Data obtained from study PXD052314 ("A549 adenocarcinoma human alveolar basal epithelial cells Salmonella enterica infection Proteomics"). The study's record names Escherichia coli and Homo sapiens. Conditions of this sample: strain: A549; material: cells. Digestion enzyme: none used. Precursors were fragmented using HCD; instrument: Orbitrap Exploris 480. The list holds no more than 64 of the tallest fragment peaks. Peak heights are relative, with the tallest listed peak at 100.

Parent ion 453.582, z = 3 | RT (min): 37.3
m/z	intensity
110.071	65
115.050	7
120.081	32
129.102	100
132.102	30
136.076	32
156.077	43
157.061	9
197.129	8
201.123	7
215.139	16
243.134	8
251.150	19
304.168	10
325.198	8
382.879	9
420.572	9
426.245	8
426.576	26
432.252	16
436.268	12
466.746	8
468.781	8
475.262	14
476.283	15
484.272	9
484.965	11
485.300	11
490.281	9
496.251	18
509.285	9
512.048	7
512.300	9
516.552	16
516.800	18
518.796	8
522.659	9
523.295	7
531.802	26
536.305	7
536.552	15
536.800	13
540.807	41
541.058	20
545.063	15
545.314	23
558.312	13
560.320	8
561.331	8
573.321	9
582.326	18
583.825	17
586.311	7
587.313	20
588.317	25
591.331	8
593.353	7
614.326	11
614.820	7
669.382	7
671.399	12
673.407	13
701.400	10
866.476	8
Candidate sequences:
- KTEHKLEITM[Oxidation]L | 0.95
Formula: C59H103N15O19S; Theoretical neutral mass: 1357.7275 Da; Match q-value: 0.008; From protein: Ubiquitin-like modifier-activating enzyme 1 (UBA1, P22314); Location: 980-990
What each peak is: 132.102 = y1, 432.252 = y7^2, 496.251 = b4, 866.476 = b7, 490.281 = b8^2, 540.807 = b9^2, 614.326 = b10^2, 215.139 = y2-64, 475.262 = y4-18, 558.312 = y5-64, 671.399 = y6-64, 304.168 = b5-17^2, 531.802 = b9-18^2, 110.071 = immonium H